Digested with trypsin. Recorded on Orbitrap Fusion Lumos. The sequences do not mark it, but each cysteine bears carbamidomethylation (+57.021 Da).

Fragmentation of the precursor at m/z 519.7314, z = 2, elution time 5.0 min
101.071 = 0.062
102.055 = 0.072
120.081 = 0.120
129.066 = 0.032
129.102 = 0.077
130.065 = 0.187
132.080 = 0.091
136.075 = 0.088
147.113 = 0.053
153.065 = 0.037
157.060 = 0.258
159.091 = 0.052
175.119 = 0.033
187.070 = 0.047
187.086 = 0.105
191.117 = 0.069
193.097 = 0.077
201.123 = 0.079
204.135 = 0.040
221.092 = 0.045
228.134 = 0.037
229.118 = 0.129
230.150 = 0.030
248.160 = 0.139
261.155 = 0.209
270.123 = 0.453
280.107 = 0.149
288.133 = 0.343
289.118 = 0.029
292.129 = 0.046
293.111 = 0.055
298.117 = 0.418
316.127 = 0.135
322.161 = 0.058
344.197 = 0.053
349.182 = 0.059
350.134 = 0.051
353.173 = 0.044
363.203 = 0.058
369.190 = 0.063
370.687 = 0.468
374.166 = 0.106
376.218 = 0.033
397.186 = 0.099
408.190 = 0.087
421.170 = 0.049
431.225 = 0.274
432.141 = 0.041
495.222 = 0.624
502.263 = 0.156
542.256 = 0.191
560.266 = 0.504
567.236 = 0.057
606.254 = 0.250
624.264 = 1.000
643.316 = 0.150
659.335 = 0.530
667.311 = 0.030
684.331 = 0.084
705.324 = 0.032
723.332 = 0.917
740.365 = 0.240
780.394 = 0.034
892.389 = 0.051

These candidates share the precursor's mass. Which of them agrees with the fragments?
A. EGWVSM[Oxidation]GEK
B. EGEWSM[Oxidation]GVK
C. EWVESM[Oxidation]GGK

Chosen: C (EWVESM[Oxidation]GGK).

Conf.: almost certain, 99%
Peak annotations: 147.113 y1 +K, 204.135 y2 +G, 261.155 y3 +G, 408.190 y4 +M[Oxidation], 495.222 y5 +S, 624.264 y6 +E, 723.332 y7 +V, 316.127 b2 +EW, 129.102 y1-H2O, 431.225 y5-CH4SO, 560.266 y6-CH4SO, 606.254 y6-H2O, 659.335 y7-CH4SO, 705.324 y7-H2O, 892.389 y8-NH3, 298.117 b2-H2O, 397.186 b3-H2O, 102.055 a1, 288.133 a2, 201.123 int(VE-CO), 229.118 int(VE), 159.091 imm(W)